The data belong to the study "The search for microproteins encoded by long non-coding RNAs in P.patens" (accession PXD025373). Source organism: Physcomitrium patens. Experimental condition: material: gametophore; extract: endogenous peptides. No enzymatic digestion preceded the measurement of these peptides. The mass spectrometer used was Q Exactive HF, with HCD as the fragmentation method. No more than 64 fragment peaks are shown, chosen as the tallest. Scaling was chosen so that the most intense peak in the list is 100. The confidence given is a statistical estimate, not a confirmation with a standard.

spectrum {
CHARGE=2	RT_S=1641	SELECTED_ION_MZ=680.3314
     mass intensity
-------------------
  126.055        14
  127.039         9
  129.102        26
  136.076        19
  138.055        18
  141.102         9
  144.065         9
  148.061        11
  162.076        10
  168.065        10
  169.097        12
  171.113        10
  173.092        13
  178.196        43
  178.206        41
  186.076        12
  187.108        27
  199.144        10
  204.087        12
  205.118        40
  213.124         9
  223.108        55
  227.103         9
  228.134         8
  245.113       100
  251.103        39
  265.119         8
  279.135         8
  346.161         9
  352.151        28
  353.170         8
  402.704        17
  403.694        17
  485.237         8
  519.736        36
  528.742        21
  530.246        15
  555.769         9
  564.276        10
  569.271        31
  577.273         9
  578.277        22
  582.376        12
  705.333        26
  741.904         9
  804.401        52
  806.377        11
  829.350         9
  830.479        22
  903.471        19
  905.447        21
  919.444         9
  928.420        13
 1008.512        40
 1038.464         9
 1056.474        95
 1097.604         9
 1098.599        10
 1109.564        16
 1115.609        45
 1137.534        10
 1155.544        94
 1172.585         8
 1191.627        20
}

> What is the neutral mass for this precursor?
Neutral mass: 1358.648 Da; formula: (m/z − 1.00728) × 2.

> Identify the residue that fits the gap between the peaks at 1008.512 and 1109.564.
With a residue mass of 101.048, threonine (T) matches the gap of 101.052.

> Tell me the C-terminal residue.
Serine, written S.

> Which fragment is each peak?
y2 +VS at 205.118, y10 at 1008.512, y11 +T at 1109.564, b2 +SY at 251.103, b3 +T at 352.151, b8 at 829.350, b9 +V at 928.420, b10 +Q at 1056.474, b10^2 at 528.742, b11 +V at 1155.544, b11^2 at 578.277, y2-18 at 187.108, b10-18 at 1038.464, b10-18^2 at 519.736, b11-18 at 1137.534, b11-18^2 at 569.271, a2 at 223.108, VV internal at 199.144, VQ internal at 228.134, YT internal at 265.119, PGAHDV internal at 577.273, Y immonium at 136.076

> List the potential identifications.
SYTPGAHDVQVVS
Match confidence: high, 99%

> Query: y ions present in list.
y2, y10 and y11.

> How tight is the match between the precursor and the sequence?
From the calculated m/z, 680.3306, an error of +1.2 ppm follows.

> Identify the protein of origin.
Phytocyanin domain-containing protein (LOC112293735, A0A2K1J9N0), residues 66 to 78.

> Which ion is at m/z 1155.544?
m/z 1155.544 is assigned as b11, that is, the first 11 residues (SYTPGAHDVQV), charge 1+.